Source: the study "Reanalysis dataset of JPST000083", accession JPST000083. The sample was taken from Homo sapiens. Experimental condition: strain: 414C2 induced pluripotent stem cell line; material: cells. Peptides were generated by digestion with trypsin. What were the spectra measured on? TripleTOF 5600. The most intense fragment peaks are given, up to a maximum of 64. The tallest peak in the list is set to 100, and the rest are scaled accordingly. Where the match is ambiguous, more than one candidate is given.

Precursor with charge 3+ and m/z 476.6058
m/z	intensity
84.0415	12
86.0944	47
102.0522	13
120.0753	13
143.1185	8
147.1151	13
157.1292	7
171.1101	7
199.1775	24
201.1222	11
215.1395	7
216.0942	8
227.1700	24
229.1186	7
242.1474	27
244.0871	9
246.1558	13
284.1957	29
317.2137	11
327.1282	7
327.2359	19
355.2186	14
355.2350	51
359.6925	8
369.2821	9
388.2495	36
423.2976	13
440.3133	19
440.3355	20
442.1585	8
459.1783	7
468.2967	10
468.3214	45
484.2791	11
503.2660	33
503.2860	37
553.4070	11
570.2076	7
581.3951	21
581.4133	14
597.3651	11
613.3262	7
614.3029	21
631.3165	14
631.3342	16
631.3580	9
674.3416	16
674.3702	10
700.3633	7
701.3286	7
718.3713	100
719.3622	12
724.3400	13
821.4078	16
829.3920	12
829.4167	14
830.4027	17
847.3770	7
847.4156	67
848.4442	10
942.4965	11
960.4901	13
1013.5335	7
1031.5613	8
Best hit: ILGLAIESQDAGIK, probability 99%
Modified residues: none
Bond coverage: 9 of 13
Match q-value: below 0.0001
Measured neutral mass: 1426.796 Da
Residues whose order the peaks leave open: I1-G3, L4-A5, G12-I13
Peak assignments: 86.0944 (immonium L/I), 147.1151 (y1+), 199.1775 (a2+), 242.1474 (internal-GLA), 284.1957 (b3+), 317.2137 (y3+), 355.2350 (internal-LGLA), 359.6925 (y7++), 388.2495 (y4+), 468.3214 (b5+), 503.2860 (y5+), 553.4070 (a6+), 581.3951 (b6+), 613.3262 (y6-H2O+), 614.3029 (y6-NH3+), 631.3342 (y6+), 700.3633 (y7-H2O+), 718.3713 (y7+), 829.4167 (y8-H2O+), 830.4027 (y8-NH3+), 847.4156 (y8+), 942.4965 (y9-H2O+), 960.4901 (y9+), 1013.5335 (y10-H2O+)